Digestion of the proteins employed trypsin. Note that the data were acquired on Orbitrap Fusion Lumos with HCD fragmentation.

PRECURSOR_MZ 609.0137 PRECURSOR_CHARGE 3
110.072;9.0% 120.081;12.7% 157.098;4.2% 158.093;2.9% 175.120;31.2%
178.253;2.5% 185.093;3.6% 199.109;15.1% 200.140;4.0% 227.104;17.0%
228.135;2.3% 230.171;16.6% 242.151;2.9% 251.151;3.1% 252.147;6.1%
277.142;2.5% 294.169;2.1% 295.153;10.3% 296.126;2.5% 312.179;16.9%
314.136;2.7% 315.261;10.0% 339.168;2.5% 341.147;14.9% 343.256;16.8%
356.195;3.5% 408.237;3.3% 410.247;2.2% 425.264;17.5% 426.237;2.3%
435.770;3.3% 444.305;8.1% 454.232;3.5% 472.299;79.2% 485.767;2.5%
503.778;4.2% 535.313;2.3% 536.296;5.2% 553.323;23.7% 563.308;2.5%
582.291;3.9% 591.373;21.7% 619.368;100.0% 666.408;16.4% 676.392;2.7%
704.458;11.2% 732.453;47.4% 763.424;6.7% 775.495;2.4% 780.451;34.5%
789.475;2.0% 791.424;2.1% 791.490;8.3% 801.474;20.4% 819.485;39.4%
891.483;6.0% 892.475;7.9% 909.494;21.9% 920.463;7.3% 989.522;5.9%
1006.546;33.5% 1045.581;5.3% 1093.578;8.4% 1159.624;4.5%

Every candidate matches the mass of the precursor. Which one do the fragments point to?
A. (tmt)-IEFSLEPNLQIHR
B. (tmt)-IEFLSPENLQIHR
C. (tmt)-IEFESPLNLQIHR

Option B. b and y ions with a match: 14 for A, 17 for B and 11 for C.

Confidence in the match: 99%
Marked peaks: y1+ = 175.120 | y2+ = 312.179 | y3+ = 425.264 | y4+ = 553.323 | y5+ = 666.408 | y6+ = 780.451 | y7+ = 909.494 | y8+ = 1006.546 | y8++ = 503.778 | y9+ = 1093.578 | b1+ = 343.256 | b2+ = 472.299 | b3+ = 619.368 | b4+ = 732.453 | b5+ = 819.485 | b7+ = 1045.581 | b8+ = 1159.624 | y1-NH3+ = 158.093 | y2-H2O+ = 294.169 | y2-NH3+ = 295.153 | y3-NH3+ = 408.237 | y4-H2O+ = 535.313 | y4-NH3+ = 536.296 | y6-NH3+ = 763.424 | y7-H2O+ = 891.483 | y7-NH3+ = 892.475 | y8-NH3+ = 989.522 | b5-H2O+ = 801.474 | a1+ = 315.261 | a2+ = 444.305 | a3+ = 591.373 | a4+ = 704.458 | a5+ = 791.490 | int. SP-CO = 157.098 | int. SP = 185.093 | int. PE-CO = 199.109 | int. NL-CO = 200.140 | int. PE = 227.104 | int. NL = 228.135 | int. LQ = 242.151 | int. IH = 251.151 | int. SPE-H2O = 296.126 | int. SPE = 314.136 | int. PEN = 341.147 | int. NLQ = 356.195 | int. PENL = 454.232 | int. PENLQ = 582.291 | imm(H) = 110.072 | imm(F) = 120.081 | whole tag = 230.171